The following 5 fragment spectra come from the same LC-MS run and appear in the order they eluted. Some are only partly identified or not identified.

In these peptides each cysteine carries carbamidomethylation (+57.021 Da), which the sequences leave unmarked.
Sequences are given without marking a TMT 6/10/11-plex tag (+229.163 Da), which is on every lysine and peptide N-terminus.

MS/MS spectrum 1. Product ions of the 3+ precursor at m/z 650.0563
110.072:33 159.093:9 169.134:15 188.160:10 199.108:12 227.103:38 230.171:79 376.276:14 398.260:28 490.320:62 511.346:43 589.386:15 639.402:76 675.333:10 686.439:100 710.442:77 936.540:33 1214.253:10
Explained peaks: y1 = 376.276 | y2 = 490.320 | y3 = 589.386 | y4 = 686.439 | b2 = 398.260 | b3 = 511.346 | b4 = 639.402 | b5 = 710.442 | b7 = 936.540 | int(PE-CO) = 199.108 | int(PE) = 227.103 | whole tag = 230.171
Interpretation: PAIQAPEVNIPVNK, probability 0.99
Bond coverage: 9 of 13

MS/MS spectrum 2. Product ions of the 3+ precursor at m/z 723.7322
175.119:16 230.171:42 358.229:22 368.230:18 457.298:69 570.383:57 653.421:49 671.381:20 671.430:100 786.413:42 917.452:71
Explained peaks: y1 = 175.119 | y6 = 671.381 | y7 = 786.413 | y8 = 917.452 | b1 = 358.229 | b2 = 457.298 | b3 = 570.383 | b4 = 671.430 | y3-NH3 = 368.230 | b4-H2O = 653.421 | whole tag = 230.171
Interpretation: QVITPLGSQVMDATNPIR, probability 0.90
Bond coverage: 8 of 17

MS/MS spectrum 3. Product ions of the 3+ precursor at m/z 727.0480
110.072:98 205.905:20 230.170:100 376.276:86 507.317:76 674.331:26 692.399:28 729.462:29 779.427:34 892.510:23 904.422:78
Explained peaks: y1 = 376.276 | y2 = 507.317 | y4 = 692.399 | y5 = 779.427 | y6 = 892.510 | b5 = 674.331 | b7 = 904.422 | whole tag = 230.170
Interpretation: SANGDTEVGNIISNAMK, probability 0.90
Bond coverage: 7 of 16

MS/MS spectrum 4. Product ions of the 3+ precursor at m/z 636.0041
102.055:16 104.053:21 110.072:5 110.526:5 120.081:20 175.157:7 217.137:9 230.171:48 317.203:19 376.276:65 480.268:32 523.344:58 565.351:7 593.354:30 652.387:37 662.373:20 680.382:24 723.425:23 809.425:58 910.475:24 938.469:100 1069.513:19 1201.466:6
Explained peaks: y1 = 376.276 | y2 = 523.344 | y3 = 652.387 | y4 = 723.425 | b1 = 317.203 | b2 = 480.268 | b3 = 593.354 | b4 = 680.382 | b5 = 809.425 | b6 = 938.469 | b7 = 1069.513 | b4-H2O = 662.373 | a3 = 565.351 | a6 = 910.475 | Imm-E = 102.055 | Imm-M = 104.053 | Imm-F = 120.081 | whole tag = 230.171
Interpretation: SYLSEEMLAEFK at M+1, probability 0.99
Bond coverage: 11 of 11

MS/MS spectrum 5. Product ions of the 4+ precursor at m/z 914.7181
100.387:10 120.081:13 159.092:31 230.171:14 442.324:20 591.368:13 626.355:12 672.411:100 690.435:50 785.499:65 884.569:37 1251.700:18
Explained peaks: y3 = 591.368 | y4 = 690.435 | y9 = 1251.700 | y9++ = 626.355 | b2 = 442.324 | b4 = 672.411 | b5 = 785.499 | b6 = 884.569 | Imm-F = 120.081 | Imm-W = 159.092 | whole tag = 230.171
Interpretation: LVTEIVQNGDDFTWTQYYPNNHVVTNK at M+2, probability 0.80 or LVTEIVQN[+0.9840]GDDFTWTQYYPNNHVVTNK at M+1, probability 0.10

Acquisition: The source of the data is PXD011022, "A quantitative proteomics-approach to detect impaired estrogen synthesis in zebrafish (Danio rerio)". The sample was sourced from Danio rerio. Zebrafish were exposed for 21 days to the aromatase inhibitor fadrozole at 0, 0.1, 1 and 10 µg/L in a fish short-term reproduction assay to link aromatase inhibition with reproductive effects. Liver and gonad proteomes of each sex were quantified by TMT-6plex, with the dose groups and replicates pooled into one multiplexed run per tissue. Recorded for this sample: material: liver; time: 21 days exposure. The enzyme used for digestion was trypsin. Tandem mass spectra were obtained on Q Exactive.